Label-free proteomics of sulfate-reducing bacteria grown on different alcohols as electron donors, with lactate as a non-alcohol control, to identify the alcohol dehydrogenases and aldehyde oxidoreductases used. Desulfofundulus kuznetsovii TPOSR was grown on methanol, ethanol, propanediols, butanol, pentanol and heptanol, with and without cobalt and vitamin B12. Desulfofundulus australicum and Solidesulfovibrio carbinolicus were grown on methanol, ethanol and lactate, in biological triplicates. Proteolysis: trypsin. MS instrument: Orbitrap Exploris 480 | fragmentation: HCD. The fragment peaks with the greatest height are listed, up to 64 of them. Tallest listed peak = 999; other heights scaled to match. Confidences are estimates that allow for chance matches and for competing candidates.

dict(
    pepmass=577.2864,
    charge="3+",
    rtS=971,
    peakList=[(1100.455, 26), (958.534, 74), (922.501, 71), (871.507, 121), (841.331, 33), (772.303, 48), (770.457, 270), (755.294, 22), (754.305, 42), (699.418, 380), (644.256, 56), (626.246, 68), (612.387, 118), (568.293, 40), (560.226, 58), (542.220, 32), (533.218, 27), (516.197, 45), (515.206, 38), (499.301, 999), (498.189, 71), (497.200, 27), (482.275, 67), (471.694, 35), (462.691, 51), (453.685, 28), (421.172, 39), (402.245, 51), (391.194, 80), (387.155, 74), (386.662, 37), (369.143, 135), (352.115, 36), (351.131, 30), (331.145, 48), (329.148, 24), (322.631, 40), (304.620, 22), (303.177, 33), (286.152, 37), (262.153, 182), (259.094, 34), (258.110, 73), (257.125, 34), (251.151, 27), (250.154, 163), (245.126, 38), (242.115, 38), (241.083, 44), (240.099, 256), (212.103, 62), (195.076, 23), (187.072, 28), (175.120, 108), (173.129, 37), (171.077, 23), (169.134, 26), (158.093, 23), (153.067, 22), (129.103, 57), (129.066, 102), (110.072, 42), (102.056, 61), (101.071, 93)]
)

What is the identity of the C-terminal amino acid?
The residue is arginine (R).

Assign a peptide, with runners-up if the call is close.
EQEEQQSTASLPVQR
Conf.: 0.99

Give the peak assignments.
499.301 (y(4)), 699.418 (y(6)), 770.457 (y(7)), 240.099 (b(2)-H2O), 250.154 (y(4)^2), 369.143 (b(3)-H2O), 871.507 (y(8)), 612.387 (y(5)), 175.120 (y(1)), 101.071 (immonium Q), 958.534 (y(9)), 387.155 (b(3)), 258.110 (b(2)), 498.189 (b(4)-H2O), 626.246 (b(5)-H2O), 482.275 (y(4)-NH3), 102.056 (a(1)), 644.256 (b(5)), 402.245 (y(3)), 516.197 (b(4)), 241.083 (b(2)-NH3), 754.305 (b(6)-H2O), 286.152 (y(2)-NH3), 259.094 (int. EE), 257.125 (int. QQ), 841.331 (b(7)-H2O), 303.177 (y(2)), 1100.455 (b(10)-H2O), 158.093 (y(1)-NH3), 755.294 (b(6)-NH3)

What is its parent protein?
Hsp20/alpha crystallin family protein (C3Y92_06030, A0A4V0YQM5, Solidesulfovibrio carbinolicus), residues 17 to 31.

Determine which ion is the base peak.
The peak at m/z 499.301 is y(4): the last 4 residues (PVQR), charge 1+.

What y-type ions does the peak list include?
y1, y2, y3, y4, y5, y6, y7, y8 and y9.